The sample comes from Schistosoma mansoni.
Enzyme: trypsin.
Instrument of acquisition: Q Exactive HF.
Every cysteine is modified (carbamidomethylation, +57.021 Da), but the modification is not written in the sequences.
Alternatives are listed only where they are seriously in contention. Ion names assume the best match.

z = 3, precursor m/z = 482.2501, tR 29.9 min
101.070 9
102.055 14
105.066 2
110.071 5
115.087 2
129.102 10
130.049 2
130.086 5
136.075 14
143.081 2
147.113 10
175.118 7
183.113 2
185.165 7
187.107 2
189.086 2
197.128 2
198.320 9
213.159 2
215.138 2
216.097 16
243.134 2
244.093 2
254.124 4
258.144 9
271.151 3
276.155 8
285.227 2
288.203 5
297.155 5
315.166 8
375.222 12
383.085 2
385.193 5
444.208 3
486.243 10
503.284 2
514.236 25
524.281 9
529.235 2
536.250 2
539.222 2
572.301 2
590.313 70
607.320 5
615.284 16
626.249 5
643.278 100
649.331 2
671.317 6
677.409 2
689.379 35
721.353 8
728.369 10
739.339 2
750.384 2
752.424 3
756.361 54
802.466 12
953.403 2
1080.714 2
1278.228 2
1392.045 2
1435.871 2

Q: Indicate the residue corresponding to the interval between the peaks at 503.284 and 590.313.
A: Observed difference: 87.029. Matching residue: serine (S). Residue mass: 87.032.

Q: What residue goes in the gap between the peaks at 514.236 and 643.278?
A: Between the peaks lies a gap of 129.042, matching glutamate (E), for which the residue mass is 129.043.

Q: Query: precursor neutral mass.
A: 1443.728 Da, i.e. (m/z − 1.00728) × 3.

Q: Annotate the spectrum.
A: 147.113: y1; 276.155: y2; 375.222: y3; 503.284: y4; 590.313: y5; 689.379: y6; 802.466: y7; 271.151: b2; 385.193: b3; 514.236: b4; 643.278: b5; 756.361: b6; 129.102: y1-H2O; 130.086: y1-NH3; 258.144: y2-H2O; 572.301: y5-H2O; 254.124: b2-NH3; 626.249: b5-NH3; 739.339: b6-NH3; 486.243: a4; 615.284: a5; 728.369: a6; 185.165: internal-LV-CO; 187.107: internal-VS; 213.159: internal-LV; 215.138: internal-EL-CO; 216.097: internal-SQ; 243.134: internal-EL; 244.093: internal-NE; 297.155: internal-VSQ-H2O; 315.166: internal-VSQ; 444.208: internal-SQVE; 529.235: internal-RNEE; 101.070: Imm-Q; 102.055: Imm-E

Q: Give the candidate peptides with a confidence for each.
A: NRNEELVSQVEK 0.99

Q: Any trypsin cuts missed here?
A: 1, located after R2.